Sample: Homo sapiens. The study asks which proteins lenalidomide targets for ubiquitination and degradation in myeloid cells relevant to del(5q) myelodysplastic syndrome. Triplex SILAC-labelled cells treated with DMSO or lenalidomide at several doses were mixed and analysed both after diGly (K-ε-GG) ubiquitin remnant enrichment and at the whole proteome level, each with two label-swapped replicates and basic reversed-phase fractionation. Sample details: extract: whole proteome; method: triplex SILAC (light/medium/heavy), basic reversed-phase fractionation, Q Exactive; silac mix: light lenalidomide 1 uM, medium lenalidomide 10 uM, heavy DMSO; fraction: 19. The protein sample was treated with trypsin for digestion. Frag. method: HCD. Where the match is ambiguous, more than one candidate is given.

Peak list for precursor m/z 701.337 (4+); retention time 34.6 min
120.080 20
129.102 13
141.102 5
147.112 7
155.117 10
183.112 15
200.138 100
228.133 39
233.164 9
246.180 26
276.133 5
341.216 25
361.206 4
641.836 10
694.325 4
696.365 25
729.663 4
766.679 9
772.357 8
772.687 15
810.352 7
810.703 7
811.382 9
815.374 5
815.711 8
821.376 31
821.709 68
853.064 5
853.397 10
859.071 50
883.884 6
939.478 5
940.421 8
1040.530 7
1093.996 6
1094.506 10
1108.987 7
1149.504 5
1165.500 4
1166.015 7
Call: NLLFQDC[Carbamidomethyl]EKEQDNKTKDPTHDVK
Match confidence: firm, 99%
Molecular formula: C118H188N34O43S; Theoretical neutral mass: 2801.3290 Da; Intensity explained: 78%; Backbone bonds with an ion: 11 of 22; Protein match: Cytoskeleton-associated protein 2 (CKAP2, Q8WWK9); Order not fixed by the main ion series: N1-L2, D6-D12, N13-K14, K16-D17, P18-H20
Matched peaks:
- y1, 147.11
- y2, 246.18
- y3, 361.21
- y6, 696.37
- y8, 939.48
- y9, 1040.53
- y11^2, 641.84
- y18^2, 1094.00
- y18^3, 729.66
- y19^3, 772.36
- y20^3, 821.38
- y21^3, 859.07
- b2, 228.13
- b3, 341.22
- y1-H2O, 129.10
- y19-NH3^2, 1149.50
- a2, 200.14
- internal FQ, 276.13
- Imm-F, 120.08
- y19^3 M+1, 772.69
- y20^3 M+1, 821.71
- y18^2 M+1, 1094.51